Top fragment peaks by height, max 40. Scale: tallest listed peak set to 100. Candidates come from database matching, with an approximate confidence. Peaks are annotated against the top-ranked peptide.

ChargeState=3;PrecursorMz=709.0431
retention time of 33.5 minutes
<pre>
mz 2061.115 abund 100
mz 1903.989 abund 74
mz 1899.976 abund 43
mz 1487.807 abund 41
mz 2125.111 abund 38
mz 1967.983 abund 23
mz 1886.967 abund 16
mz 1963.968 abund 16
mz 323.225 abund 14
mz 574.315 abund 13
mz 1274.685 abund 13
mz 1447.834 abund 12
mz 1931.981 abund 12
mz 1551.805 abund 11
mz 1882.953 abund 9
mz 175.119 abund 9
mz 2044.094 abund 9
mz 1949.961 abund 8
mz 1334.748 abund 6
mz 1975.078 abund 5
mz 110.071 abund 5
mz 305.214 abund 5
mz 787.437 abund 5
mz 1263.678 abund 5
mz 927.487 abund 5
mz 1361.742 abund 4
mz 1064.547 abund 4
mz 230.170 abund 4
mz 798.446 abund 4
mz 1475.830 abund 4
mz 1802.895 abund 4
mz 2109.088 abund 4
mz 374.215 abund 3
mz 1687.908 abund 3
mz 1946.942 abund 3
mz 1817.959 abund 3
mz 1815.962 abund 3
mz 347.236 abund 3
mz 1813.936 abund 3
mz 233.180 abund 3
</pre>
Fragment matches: 110.071 imm(H), 175.119 y1+, 305.214 cleaved tag, 374.215 y3+, 574.315 b3+, 787.437 b5+, 798.446 y7-CH4SO+, 927.487 y8-CH4SO+, 1064.547 y9-CH4SO+, 1263.678 b9+, 1274.685 y11-CH4SO+, 1447.834 a11+, 1475.830 b11+, 1487.807 y13-CH4SO+, 1551.805 y13+, 1687.908 b13-CH4SO+, 1815.962 b14-CH4SO+, 2125.111 precursor+
Top hit: (+304.21)-GPDGRPLHEVIM(+15.99)EQAR
Reliability: 90%
Runners-up: none
Error: +0.2 ppm
Bond coverage: 6 of 15
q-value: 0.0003
Protein match: Complex I intermediate-associated protein 30, mitochondrial (Ndufaf1, A6HPG9)
Position in protein: 108-123
Organism: Rattus norvegicus
Precursor neutral mass: 2124.107 Da
Order not fixed by the main ion series: G1-D3, G4-R5, P6-E9, V10-I11, M12-E13, Q14-A15

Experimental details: Taxonomy: Rattus norvegicus. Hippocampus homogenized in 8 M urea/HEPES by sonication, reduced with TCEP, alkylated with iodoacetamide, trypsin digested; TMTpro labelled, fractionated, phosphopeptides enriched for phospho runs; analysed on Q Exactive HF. Sample conditions: material: hippocampus; time: aged (70 weeks old at start); tmt mix: ethanol gavage and water gavage rats; fraction: 20. Cleavage enzyme: trypsin. Analysis was carried out on Q Exactive HF.